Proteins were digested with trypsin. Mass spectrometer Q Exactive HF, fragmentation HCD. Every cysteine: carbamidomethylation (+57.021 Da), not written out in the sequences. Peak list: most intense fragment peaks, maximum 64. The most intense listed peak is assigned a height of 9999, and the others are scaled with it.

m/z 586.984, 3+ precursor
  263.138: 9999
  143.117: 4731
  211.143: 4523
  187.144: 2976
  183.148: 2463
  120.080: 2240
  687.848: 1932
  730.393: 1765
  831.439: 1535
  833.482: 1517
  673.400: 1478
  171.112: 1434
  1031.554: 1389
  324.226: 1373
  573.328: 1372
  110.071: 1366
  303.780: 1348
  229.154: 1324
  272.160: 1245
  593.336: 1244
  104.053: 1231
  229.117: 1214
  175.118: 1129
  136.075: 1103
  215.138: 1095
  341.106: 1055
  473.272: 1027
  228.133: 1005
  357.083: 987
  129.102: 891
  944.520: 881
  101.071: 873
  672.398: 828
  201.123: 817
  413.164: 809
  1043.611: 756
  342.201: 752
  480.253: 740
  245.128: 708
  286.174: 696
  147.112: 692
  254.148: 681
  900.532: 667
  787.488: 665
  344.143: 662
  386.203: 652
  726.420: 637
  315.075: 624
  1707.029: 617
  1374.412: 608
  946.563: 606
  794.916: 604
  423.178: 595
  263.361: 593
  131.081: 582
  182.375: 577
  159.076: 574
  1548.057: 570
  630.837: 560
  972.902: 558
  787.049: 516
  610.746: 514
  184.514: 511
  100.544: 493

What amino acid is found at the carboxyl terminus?
Arginine (R)

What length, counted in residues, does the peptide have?
The peptide has 16 residues.

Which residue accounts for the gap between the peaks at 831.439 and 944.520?
Observed difference: 113.081. Matching residue: leucine or isoleucine (L/I). Residue mass: 113.084.

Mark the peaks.
* 175.118 = y1
* 480.253 = y4
* 593.336 = y5
* 730.393 = y6
* 831.439 = y7
* 944.520 = y8
* 1031.554 = y9
* 687.848 = y12++
* 794.916 = y14++
* 171.112 = b2
* 272.160 = b3
* 254.148 = b3-H2O
* 143.117 = a2
* 344.143 = internal LDD
* 110.071 = imm H
* 120.080 = imm F

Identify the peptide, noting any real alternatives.
GITLDDISLTHLTFGR
Confidence: 99%

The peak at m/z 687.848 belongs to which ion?
The signal at m/z 687.848 corresponds to y12++, namely the last 12 residues (DDISLTHLTFGR), charge 2+.

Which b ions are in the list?
b2 and b3.